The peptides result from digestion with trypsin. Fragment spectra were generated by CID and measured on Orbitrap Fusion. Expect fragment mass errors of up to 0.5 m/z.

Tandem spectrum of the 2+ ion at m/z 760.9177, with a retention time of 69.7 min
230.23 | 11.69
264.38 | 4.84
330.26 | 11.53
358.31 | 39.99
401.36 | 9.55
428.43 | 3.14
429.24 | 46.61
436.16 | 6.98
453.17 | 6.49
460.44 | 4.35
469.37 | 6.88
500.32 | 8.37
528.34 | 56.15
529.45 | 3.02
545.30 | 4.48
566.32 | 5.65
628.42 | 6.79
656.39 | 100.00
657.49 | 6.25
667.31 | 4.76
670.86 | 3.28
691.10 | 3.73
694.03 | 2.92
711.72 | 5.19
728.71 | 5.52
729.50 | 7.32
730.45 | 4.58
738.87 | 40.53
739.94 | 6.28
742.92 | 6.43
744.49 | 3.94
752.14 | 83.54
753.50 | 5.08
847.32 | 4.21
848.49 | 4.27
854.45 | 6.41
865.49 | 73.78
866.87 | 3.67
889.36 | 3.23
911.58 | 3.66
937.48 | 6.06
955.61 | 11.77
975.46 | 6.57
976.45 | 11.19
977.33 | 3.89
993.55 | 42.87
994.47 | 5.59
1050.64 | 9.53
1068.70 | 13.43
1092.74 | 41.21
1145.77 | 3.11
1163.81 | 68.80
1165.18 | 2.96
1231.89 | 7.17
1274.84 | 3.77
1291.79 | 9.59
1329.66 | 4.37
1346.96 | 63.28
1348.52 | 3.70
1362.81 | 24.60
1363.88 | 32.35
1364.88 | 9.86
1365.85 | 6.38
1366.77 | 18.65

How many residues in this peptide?
11 residues.

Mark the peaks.
453.17 -> y3, 566.32 -> y4, 667.31 -> y5, 865.49 -> y7, 993.55 -> y8, 1092.74 -> y9, 1163.81 -> y10, 358.31 -> b1, 429.24 -> b2, 528.34 -> b3, 656.39 -> b4, 753.50 -> b5, 854.45 -> b6, 955.61 -> b7, 1068.70 -> b8, 1231.89 -> b9, 1346.96 -> b10, 436.16 -> y3-NH3, 848.49 -> y7-NH3, 975.46 -> y8-H2O, 976.45 -> y8-NH3, 1145.77 -> y10-H2O, 937.48 -> b7-H2O, 1050.64 -> b8-H2O, 1329.66 -> b10-NH3, 330.26 -> a1, 401.36 -> a2, 500.32 -> a3, 628.42 -> a4, 752.14 -> precursor-H2O^2, 529.45 -> b3 M+1, 657.49 -> b4 M+1, 977.33 -> y8-NH3 M+1, 994.47 -> y8 M+1

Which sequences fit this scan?
- (tmt)-QAVQPTTIYDR (99%)

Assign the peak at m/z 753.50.
Peak at m/z 753.50, assigned b5: the first 5 residues (QAVQP), charge 1+.